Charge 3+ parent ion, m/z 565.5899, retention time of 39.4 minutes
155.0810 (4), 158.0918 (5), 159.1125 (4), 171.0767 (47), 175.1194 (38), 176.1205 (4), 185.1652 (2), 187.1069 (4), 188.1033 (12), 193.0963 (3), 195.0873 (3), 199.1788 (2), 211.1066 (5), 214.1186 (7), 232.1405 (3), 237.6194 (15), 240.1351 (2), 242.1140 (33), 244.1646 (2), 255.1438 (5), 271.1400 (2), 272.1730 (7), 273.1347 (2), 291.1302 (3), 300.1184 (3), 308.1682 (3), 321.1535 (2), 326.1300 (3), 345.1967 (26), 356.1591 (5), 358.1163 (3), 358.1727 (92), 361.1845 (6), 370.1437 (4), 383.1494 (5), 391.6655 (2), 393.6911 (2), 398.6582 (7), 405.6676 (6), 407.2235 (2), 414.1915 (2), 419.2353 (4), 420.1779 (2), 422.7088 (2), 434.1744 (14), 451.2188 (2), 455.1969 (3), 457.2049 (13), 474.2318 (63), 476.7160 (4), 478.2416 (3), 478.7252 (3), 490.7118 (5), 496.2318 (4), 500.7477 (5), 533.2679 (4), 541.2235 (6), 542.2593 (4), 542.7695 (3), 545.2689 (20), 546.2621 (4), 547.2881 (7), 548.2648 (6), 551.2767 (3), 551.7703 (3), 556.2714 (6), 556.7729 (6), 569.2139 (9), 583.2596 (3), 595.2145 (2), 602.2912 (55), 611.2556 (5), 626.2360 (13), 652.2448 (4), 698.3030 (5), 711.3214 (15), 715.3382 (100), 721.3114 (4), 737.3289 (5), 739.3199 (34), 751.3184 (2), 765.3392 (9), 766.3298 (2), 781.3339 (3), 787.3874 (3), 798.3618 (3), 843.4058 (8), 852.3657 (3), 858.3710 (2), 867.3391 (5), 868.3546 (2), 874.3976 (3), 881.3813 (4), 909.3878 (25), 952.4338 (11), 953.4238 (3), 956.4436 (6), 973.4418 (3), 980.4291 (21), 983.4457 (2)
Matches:
1. GADGMHGLP(+15.99)GAP(+15.99)GAP(+15.99)GER (prob. 90%)
Modifications: oxidation on P9, oxidation on P12 and oxidation on P15
Error: +0.0 ppm
Explained intensity: 69%
Taxon: Bombyx mori
Precursor neutral mass: 1693.748 Da
Stretches of unproven order: G1-H6, G16-E17
Labelled peaks: 158.0918 -> y1-NH3; 171.0767 -> internal P(+15.99)G; 175.1194 -> y1; 176.1205 -> y1 13C; 195.0873 -> internal HG; 237.6194 -> y4(2+); 242.1140 -> internal P(+15.99)GA; 273.1347 -> y5(2+); 300.1184 -> internal P(+15.99)GE; 326.1300 -> internal GMH; 358.1727 -> y7(2+); 361.1845 -> y3; 383.1494 -> internal GMHG; 393.6911 -> y8(2+); 455.1969 -> b10(2+); 457.2049 -> y4-NH3; 474.2318 -> y4; 478.7252 -> y10(2+); 490.7118 -> b11(2+); 541.2235 -> a6; 545.2689 -> y5; 569.2139 -> b6; 602.2912 -> y6; 626.2360 -> b7; 711.3214 -> a8; 715.3382 -> y7; 721.3114 -> b8-H2O; 739.3199 -> b8; 852.3657 -> b9; 909.3878 -> b10; 952.4338 -> a11; 956.4436 -> y10; 980.4291 -> b11

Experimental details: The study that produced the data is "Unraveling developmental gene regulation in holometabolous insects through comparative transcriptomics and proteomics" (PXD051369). organism=Bombyx mori. Digested with trypsin. MS/MS on Orbitrap Exploris 480, fragmentation by HCD.